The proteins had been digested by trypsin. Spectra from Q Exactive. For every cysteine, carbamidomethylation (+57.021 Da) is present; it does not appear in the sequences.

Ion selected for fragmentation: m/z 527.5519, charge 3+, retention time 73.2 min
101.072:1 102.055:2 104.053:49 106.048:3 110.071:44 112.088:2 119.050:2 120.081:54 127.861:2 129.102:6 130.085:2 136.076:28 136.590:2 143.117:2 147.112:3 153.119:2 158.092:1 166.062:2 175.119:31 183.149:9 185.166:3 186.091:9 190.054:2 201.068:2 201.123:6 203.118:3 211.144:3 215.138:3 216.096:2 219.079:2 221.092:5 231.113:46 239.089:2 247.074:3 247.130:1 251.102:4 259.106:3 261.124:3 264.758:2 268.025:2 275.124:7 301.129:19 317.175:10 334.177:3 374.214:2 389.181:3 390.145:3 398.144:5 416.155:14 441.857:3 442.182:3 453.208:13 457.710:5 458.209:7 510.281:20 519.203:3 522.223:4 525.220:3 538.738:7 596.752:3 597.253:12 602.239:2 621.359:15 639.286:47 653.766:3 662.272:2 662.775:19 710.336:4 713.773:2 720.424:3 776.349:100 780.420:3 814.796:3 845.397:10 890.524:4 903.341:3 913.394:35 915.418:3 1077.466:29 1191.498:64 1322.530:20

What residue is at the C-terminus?
Arginine, i.e. R.

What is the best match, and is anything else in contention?
[-17.0265]-QFMDYHHWYDR, probability 0.99

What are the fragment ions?
101.072 is Q immonium; 104.053 is M immonium; 110.071 is H immonium; 112.088 is R-NH3 immonium; 120.081 is F immonium; 136.076 is Y immonium; 158.092 is y1-NH3; 175.119 is y1; 219.079 is internal-MD-CO; 231.113 is a2; 247.074 is internal-MD; 247.130 is internal-HH-CO; 259.106 is b2; 275.124 is internal-HH; 301.129 is internal-YH; 390.145 is b3; 416.155 is internal-DYH; 453.208 is y3; 538.738 is y7²⁺; 639.286 is y4; 776.349 is y5; 913.394 is y6; 1191.498 is y8; 1322.530 is y9

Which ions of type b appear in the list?
b2 and b3.

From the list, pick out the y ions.
y1, y3, y4, y5, y6, y7, y8 and y9.